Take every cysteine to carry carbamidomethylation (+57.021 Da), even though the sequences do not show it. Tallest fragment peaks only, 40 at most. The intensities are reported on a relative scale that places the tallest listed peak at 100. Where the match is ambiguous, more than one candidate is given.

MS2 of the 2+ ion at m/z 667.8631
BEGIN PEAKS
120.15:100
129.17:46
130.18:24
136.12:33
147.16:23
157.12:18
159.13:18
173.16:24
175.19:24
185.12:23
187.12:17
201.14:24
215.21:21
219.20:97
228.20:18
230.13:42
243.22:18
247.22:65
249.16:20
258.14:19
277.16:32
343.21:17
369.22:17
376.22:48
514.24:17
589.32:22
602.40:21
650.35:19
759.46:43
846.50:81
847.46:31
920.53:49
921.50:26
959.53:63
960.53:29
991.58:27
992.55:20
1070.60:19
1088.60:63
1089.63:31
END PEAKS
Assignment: VFELSGIDDLVK - 99%
Mods: none; Monoisotopic mass: 1333.7129 Da; Backbone bonds with an ion: 6 of 11; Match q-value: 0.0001; Neutral mass: 1333.712 Da; Order not shown by the fragments: V1-F2, G6-I7, D8-V11
Fragment annotation:
imm(F) 120.15
a2 219.20
y8 846.50
b2 247.22
y10 1088.60
y9 959.53
b3 376.22
y1-H2O 129.17
y7 759.46
y8 M+1 847.46
y9 M+1 960.53
y1 147.16
y5 589.32
y10-H2O 1070.60
y2-H2O 228.20

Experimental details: The biological source of the sample is Exaiptasia diaphana. Sample conditions: material: host tissue fraction (symbionts removed). The enzyme used for digestion was trypsin. The mass spectrometer used was Orbitrap Fusion Lumos, with HCD as the fragmentation method. Fragment masses are of low resolution, good to about 0.5 m/z.